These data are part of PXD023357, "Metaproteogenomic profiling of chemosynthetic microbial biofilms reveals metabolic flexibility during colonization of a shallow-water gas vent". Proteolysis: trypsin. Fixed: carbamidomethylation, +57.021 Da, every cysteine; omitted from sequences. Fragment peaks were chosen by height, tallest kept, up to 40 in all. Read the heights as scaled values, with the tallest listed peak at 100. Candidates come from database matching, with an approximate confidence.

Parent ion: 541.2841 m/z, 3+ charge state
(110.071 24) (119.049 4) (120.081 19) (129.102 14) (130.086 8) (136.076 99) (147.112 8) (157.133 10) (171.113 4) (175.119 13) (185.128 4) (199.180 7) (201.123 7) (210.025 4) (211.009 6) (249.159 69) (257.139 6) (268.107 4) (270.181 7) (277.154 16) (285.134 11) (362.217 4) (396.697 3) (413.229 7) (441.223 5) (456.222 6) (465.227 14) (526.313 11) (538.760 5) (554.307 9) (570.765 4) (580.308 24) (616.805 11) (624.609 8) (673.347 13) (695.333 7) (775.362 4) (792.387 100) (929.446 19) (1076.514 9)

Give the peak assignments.
y1 175.119
y4 580.308
y5 695.333
y6 792.387
y6^2 396.697
y7 929.446
y7^2 465.227
y8 1076.514
y8^2 538.760
y10^2 616.805
y11^2 673.347
b2 277.154
y6-17 775.362
y7-18^2 456.222
a2 249.159
int. LG 171.113
int. FH-28 257.139
int. LGV 270.181
int. FH 285.134
int. GVFH 441.223
imm H 110.071
imm F 120.081
imm Y 136.076

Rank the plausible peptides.
YLLGVFHPDYIER 99%

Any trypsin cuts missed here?
No missed cleavages.

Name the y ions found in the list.
y1, y4, y5, y6, y7, y8, y10 and y11.

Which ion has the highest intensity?
m/z 792.387: y6, the last 6 residues (PDYIER), charge 1+.

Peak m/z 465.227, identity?
m/z 465.227 is labelled y7^2, which refers to the last 7 residues (HPDYIER), charge 2+.